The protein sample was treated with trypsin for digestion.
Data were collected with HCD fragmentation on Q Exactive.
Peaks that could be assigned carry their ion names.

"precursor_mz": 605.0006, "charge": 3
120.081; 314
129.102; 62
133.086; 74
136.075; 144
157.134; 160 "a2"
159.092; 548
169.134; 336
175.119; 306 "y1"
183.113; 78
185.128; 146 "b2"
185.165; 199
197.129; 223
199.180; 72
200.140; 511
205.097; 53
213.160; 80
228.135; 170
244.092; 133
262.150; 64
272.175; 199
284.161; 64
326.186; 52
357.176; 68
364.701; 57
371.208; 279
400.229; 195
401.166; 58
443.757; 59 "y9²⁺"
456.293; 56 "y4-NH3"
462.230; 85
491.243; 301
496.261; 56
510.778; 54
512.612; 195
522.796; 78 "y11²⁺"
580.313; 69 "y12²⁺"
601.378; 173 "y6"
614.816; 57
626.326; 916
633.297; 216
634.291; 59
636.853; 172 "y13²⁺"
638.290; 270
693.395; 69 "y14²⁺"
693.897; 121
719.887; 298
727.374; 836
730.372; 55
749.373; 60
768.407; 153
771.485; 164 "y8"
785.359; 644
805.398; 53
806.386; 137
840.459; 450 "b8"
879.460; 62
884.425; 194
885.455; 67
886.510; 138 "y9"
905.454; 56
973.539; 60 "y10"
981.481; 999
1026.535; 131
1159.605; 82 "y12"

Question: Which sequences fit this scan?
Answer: LANELLDASN(+0.98)GLGAAVKR
Match probability: 99%